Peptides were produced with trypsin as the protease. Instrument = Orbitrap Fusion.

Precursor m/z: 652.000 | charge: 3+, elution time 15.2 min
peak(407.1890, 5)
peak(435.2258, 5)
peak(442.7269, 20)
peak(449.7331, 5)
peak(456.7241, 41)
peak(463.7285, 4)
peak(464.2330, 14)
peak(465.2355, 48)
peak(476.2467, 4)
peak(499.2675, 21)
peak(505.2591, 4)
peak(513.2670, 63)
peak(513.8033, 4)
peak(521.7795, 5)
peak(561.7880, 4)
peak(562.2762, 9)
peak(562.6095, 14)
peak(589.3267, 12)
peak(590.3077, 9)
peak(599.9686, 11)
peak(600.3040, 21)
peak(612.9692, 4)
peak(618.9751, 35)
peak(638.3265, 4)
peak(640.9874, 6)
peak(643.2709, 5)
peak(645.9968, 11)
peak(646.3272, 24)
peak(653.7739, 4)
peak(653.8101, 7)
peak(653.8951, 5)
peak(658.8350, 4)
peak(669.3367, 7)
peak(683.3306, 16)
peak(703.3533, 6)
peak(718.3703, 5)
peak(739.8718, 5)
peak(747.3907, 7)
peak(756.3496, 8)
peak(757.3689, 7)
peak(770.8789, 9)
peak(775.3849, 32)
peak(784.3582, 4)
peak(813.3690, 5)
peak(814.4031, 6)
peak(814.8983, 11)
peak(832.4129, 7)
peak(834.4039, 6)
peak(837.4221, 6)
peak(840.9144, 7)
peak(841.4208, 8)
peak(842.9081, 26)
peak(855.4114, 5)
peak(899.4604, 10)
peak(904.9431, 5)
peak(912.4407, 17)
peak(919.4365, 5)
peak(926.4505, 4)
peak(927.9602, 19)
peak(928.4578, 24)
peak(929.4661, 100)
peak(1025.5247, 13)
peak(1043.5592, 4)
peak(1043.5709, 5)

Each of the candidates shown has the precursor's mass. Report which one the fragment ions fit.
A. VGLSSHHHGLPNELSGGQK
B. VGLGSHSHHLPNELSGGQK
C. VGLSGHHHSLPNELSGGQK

It's B: VGLGSHSHHLPNELSGGQK.

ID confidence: high
Fragment annotation:
y9: 929.4661
b10^2: 513.2670
y9^2: 465.2355
b9^2: 456.7241
y18^3: 618.9751
b8: 775.3849
y16^2: 842.9081
y18^2 isotope: 928.4578
p-NH3^3: 646.3272
y17^3 isotope: 600.3040
y18^2: 927.9602
b9: 912.4407
b13^2: 683.3306
y16^3 isotope: 562.6095
b10: 1025.5247
y6: 589.3267
y15^2 isotope: 814.8983
p-H2O^3: 645.9968
y17^3: 599.9686
y17^2: 899.4604
y16^3: 562.2762
y14^2: 770.8789
y11^2: 590.3077
y8: 832.4129
a8: 747.3907
b8-H2O: 757.3689
y15^2: 814.4031
y16-NH3^2: 834.4039
y7: 718.3703
y10^2: 521.7795
b14^2: 739.8718
y18-NH3^2: 919.4365
y5: 476.2467
y12^2: 658.8350
b11^2: 561.7880
b7: 638.3265